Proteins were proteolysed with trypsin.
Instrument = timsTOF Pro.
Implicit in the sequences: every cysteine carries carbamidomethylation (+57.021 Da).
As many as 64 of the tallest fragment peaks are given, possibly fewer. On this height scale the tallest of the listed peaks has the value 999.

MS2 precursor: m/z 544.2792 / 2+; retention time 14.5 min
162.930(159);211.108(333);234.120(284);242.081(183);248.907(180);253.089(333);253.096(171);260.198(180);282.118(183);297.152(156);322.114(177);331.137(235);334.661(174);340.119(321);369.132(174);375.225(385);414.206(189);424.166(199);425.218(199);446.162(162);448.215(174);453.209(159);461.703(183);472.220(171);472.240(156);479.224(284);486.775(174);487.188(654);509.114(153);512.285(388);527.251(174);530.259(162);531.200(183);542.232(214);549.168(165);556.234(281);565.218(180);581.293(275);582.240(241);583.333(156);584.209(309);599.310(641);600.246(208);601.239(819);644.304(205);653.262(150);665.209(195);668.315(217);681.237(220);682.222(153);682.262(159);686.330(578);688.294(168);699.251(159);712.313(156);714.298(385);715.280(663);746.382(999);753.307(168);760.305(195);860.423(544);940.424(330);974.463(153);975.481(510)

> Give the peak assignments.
{"746.382": "y6", "599.310": "y5", "860.423": "y7", "512.285": "y4", "375.225": "y3", "211.108": "b2-17", "479.224": "y8-17^2", "581.293": "y5-18", "260.198": "y2", "472.220": "b4-17", "453.209": "int. SHDI", "974.463": "y8"}

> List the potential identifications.
1. INNFSHDIK (secure, 99%)

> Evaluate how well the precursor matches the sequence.
We calculate m/z 544.2802, so the error is -1.8 ppm.

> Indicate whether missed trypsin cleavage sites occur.
There are none.

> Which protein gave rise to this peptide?
Plastin-3 (LOC113113396, A0A6P6QPL8, Carassius auratus), residues 285 to 293 (shared; other genes: 43).

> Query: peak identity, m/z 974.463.
The peak at m/z 974.463 is y8: the last 8 residues (NNFSHDIK), charge 1+.